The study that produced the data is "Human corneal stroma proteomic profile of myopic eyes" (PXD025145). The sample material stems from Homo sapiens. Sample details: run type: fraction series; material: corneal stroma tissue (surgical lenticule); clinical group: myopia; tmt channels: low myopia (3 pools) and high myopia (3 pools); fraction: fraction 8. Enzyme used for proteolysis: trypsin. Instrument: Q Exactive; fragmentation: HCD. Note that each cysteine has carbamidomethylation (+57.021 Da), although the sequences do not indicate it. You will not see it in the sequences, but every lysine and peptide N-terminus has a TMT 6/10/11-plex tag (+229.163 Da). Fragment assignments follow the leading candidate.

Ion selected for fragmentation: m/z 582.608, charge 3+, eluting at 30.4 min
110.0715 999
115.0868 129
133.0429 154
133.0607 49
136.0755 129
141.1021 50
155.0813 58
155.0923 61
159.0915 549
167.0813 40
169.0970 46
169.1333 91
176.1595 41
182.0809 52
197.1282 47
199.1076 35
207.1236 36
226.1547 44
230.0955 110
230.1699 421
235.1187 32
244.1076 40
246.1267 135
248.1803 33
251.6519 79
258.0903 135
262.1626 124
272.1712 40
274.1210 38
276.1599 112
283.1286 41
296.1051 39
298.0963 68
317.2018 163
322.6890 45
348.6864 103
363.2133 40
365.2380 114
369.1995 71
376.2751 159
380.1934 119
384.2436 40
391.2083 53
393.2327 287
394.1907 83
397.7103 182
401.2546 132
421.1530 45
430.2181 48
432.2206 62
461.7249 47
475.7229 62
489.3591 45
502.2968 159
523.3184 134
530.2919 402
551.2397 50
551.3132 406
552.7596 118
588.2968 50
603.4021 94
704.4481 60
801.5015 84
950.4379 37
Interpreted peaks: 110.0715 = immonium H; 133.0429 = immonium C(cam); 133.0607 = y1; 136.0755 = immonium Y; 230.1699 = whole tag; 365.2380 = a1; 391.2083 = internal PGVH; 393.2327 = b1; 394.1907 = b4²⁺; 421.1530 = internal PCY; 475.7229 = b5²⁺; 502.2968 = a2; 530.2919 = b2; 551.2397 = internal PGVHC; 552.7596 = b7²⁺; 950.4379 = b5
Likeliest peptide: YHPCYPGVHCIN
Probability correct: 95%
Elemental formula: C75[13C]4H113N20[15N]O20S2
Theoretical neutral mass: 1744.8017 Da
Intensity explained: 42%
Cleavages seen: 6 of 11
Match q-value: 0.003
Species: Homo sapiens
Measured neutral mass: 1744.802 Da
Residues the ladder does not order: P3-C4, P6-G7, V8-I11